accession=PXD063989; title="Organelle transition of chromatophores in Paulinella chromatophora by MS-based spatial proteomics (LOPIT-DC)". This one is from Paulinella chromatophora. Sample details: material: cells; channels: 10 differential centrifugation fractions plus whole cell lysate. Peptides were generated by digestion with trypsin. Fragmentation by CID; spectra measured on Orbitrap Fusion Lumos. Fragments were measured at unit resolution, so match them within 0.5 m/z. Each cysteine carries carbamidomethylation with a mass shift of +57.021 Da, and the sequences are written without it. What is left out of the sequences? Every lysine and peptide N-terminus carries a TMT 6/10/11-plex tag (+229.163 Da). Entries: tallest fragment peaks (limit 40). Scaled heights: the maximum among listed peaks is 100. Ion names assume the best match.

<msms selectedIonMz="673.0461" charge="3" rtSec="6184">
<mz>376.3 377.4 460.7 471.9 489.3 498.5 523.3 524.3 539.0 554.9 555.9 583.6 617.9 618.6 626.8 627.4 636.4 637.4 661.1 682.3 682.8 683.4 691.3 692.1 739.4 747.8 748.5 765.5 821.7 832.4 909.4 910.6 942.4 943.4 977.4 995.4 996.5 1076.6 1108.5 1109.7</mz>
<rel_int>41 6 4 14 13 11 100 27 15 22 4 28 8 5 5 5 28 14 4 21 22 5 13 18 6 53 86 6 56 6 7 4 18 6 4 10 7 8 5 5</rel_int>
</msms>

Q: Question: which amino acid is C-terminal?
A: K = lysine.

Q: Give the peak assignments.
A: y(1) at 376.3 | y(2) at 523.3 | y(3) at 636.4 | y(4) at 765.5 | y(6) at 909.4 | b(6) at 832.4 | b(7) at 995.4 | b(7)^2 at 498.5 | b(8) at 1108.5 | b(8)^2 at 554.9 | b(9)^2 at 583.6 | b(10)^2 at 626.8 | b(11)^2 at 691.3 | b(12)^2 at 747.8 | b(13)^2 at 821.7 | b(7)-18 at 977.4 | b(7)-18^2 at 489.3 | b(10)-18^2 at 617.9 | b(11)-18^2 at 682.3 | y(1) M+1 at 377.4 | y(2) M+1 at 524.3 | y(3) M+1 at 637.4 | y(6) M+1 at 910.6 | b(7) M+1 at 996.5

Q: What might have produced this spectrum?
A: TITGTEYLGSEIFK
Match confidence: firm

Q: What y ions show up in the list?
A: y1, y2, y3, y4 and y6.